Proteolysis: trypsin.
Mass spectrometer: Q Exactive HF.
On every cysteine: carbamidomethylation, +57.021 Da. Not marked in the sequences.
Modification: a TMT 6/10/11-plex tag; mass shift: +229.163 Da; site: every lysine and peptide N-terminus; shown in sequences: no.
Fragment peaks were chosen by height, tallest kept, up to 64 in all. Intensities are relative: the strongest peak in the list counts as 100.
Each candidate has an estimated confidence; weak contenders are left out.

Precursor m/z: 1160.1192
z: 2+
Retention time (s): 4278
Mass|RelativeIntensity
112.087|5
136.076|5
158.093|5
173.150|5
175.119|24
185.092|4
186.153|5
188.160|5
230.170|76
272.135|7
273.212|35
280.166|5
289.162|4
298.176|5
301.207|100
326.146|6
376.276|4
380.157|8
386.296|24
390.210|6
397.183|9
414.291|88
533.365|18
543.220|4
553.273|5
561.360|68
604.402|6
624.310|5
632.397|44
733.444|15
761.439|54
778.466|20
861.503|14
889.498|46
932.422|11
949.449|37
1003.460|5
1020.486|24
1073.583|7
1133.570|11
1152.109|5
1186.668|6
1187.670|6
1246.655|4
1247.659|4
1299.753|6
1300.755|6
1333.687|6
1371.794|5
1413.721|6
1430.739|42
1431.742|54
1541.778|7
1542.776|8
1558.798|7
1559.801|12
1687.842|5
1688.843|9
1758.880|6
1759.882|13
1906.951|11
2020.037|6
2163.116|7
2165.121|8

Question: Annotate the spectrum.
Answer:
175.12  y(1)
289.16  y(2)
390.21  y(3)
553.27  y(4)
624.31  y(5)
949.45  y(9)
1020.49  y(10)
1133.57  y(11)
1246.66  y(12)
1333.69  y(13)
1430.74  y(14)
1558.80  y(15)
1687.84  y(16)
1758.88  y(17)
301.21  b(1)
414.29  b(2)
561.36  b(3)
632.40  b(4)
761.44  b(5)
889.50  b(6)
1073.58  b(8)
1186.67  b(9)
1299.75  b(10)
158.09  y(1)-NH3
272.14  y(2)-NH3
932.42  y(9)-NH3
1003.46  y(10)-NH3
1413.72  y(14)-NH3
1541.78  y(15)-NH3
273.21  a(1)
386.30  a(2)
533.37  a(3)
604.40  a(4)
733.44  a(5)
861.50  a(6)
185.09  int(PS)
280.17  int(PSL-H2O)
298.18  int(PSL)
326.15  int(PGGN)
397.18  int(PGGNA)
112.09  immonium R-NH3
136.08  immonium Y
230.17  cleaved tag
1187.67  b(9) M+1
1247.66  y(12) M+1
1300.76  b(10) M+1
1431.74  y(14) M+1
1542.78  y(15)-NH3 M+1
1559.80  y(15) M+1
1688.84  y(16) M+1
1759.88  y(17) M+1

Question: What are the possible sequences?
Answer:
* ALFAEQPSLIAPGGNAYTNR (prob. 0.99)

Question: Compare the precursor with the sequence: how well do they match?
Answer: The theoretical m/z is 1160.1184, which gives an error of +0.7 ppm.

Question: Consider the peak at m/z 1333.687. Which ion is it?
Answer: The identity of the m/z 1333.687 peak is y(13): the last 13 residues (SLIAPGGNAYTNR), charge 1+.

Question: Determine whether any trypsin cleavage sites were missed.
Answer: Zero missed sites.

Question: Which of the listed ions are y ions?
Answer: y1, y2, y3, y4, y5, y9, y10, y11, y12, y13, y14, y15, y16 and y17.